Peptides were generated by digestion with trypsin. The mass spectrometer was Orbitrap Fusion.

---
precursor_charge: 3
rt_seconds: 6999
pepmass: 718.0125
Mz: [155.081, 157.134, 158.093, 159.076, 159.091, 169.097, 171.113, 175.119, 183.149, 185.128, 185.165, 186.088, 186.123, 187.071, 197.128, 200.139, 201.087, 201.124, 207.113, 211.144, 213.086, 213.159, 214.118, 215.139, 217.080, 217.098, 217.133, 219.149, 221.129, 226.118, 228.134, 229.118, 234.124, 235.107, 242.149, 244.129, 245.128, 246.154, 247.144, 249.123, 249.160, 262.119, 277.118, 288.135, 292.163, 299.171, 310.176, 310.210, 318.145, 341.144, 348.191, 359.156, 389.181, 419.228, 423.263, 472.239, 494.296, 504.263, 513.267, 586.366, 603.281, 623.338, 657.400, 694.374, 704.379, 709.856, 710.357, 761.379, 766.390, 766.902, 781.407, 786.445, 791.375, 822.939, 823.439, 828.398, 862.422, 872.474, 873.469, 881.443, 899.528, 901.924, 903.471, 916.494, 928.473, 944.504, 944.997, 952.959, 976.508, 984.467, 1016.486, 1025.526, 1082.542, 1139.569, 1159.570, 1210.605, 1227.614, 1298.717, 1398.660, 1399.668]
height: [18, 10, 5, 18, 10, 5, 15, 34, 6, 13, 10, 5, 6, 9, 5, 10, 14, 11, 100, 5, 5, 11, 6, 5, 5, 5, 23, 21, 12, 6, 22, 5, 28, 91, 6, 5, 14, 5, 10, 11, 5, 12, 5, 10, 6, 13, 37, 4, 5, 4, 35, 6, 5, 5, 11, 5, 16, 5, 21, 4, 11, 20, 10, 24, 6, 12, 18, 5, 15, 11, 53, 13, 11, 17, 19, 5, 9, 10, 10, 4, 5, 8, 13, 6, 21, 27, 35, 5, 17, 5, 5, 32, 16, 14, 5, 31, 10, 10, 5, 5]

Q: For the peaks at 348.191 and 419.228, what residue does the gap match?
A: Gap of 71.037 observed, consistent with residue mass 71.037 for alanine (A).

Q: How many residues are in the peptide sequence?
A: Peptide length = 21 residues.

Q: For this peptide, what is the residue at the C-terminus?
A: It is lysine (K).

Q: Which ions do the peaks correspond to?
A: [(310.176, "y2 +YK"), (423.263, "y3 +L"), (494.296, "y4 +A"), (623.338, "y5 +E"), (694.374, "y6 +A"), (781.407, "y7 +S"), (928.473, "y8 +F"), (1025.526, "y9 +P"), (513.267, "y9++"), (1082.542, "y10 +G"), (1398.660, "y14"), (235.107, "b2 +AY"), (348.191, "b3 +L"), (419.228, "b4 +A"), (292.163, "y2-H2O"), (504.263, "y9-H2O++"), (217.098, "b2-H2O"), (207.113, "a2"), (359.156, "int(SAEA)"), (389.181, "int(SGPF)"), (1399.668, "y14 isotope")]

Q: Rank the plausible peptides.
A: AYLASFTGDGSGPFSAEALYK
Chance of being right: 99%

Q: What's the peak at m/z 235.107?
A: m/z 235.107 = b2; the first 2 residues (AY), charge 1+.